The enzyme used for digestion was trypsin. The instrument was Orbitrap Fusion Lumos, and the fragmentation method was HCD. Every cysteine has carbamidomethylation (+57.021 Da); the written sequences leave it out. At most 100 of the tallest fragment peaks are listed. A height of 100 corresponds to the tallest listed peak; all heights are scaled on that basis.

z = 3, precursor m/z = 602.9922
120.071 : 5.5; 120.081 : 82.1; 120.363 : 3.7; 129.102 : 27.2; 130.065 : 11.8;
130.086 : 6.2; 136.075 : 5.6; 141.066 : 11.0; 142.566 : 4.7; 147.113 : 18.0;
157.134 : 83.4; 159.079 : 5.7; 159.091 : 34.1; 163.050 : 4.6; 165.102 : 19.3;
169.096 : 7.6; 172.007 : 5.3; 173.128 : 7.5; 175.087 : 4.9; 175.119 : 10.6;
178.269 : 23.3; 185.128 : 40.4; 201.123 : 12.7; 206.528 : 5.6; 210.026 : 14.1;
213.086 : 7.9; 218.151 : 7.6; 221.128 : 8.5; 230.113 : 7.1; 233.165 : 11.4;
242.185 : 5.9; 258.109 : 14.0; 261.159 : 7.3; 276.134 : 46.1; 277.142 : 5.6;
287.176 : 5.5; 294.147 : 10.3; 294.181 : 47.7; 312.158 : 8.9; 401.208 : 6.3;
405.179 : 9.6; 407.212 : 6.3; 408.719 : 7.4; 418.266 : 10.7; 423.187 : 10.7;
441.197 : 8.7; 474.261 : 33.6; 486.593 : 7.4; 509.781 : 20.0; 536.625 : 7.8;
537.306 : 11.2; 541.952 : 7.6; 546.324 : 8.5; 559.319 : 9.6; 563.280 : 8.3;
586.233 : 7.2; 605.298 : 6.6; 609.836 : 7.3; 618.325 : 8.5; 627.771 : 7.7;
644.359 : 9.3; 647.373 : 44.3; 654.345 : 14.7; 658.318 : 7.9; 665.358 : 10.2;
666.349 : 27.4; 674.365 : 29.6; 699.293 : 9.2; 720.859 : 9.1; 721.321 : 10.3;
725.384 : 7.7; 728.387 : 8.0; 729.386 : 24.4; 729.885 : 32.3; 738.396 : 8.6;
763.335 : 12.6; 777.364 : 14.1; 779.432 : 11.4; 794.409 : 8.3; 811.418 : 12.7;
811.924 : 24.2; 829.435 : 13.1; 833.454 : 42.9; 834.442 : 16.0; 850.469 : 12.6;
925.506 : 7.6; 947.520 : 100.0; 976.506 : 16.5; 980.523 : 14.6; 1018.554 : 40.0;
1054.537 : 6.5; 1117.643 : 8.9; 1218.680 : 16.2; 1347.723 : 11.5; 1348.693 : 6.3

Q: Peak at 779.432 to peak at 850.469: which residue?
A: The separation is 71.037, consistent with alanine (A) at residue mass 71.037.

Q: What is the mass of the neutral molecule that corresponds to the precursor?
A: Neutral mass: 1805.955 Da; formula: (m/z − 1.00728) × 3.

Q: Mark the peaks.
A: 947.520 -> y8; 157.134 -> a2; 120.081 -> Imm-F; 294.181 -> y2; 276.134 -> internal FQ; 833.454 -> y7-NH3; 185.128 -> b2; 1018.554 -> y9; 474.261 -> y8++; 729.885 -> y13-NH3++; 674.365 -> y12++; 666.349 -> y5; 129.102 -> y1-H2O; 729.386 -> y13-H2O++; 811.924 -> y14++; 509.781 -> y9++; 147.113 -> y1; 1218.680 -> y11; 654.345 -> internal PAIEKD; 258.109 -> internal QE; 201.123 -> internal TV; 850.469 -> y7; 1347.723 -> y12; 233.165 -> internal LF-CO; 779.432 -> y6; 537.306 -> y4; 665.358 -> y12-H2O++; 405.179 -> internal FQE; 559.319 -> y10++; 1117.643 -> y10; 738.396 -> y13++; 169.096 -> internal AP; 173.128 -> internal TV-CO; 609.836 -> y11++; 261.159 -> internal LF; 230.113 -> internal QE-CO; 130.086 -> y1-NH3

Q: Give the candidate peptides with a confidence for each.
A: ALFQETVAPAIEKDFK (confidence 0.99)
Further peaks fit a co-eluting peptide: LKEEEVTFWTQSLAK (3+, m/z 603.65): 218.151 -> y2; 242.185 -> b2; 418.266 -> y4; 546.324 -> y5; 647.373 -> y6; 728.387 -> b6; 829.435 -> b7; 976.506 -> b8; 980.523 -> y8